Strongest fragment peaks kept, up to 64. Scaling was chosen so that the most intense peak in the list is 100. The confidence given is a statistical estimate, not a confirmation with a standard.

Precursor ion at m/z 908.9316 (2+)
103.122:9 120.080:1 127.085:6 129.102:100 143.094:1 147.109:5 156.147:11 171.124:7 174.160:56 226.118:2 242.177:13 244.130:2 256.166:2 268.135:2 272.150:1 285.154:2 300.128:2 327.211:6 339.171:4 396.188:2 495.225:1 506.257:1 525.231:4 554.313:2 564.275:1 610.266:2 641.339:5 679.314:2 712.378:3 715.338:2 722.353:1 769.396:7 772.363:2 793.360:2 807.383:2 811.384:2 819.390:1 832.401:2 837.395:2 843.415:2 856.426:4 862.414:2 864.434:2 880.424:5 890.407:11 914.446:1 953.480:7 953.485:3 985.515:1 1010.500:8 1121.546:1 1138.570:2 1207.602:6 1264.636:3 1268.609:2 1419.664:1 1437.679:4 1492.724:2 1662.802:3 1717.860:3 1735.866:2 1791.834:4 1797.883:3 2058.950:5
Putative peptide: GPPGSPGEQGPSGASGPAGPR
Reliability: confident, 99%
Other contenders: none close
Theoretical neutral mass: 1815.8500 Da | Precursor error: -0.7 ppm | Share of listed intensity explained: 16% | Cleavages seen: 11 of 20 | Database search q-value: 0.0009
Assignments:
554.313: y6
641.339: y7
712.378: y8
769.396: y9
856.426: y10
953.480: y11
1010.500: y12
1138.570: y13
1662.802: y19
880.424: y20 2+
396.188: b5
679.314: b8
1121.546: y13-NH3
127.085: a2

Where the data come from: Proteolysis: trypsin.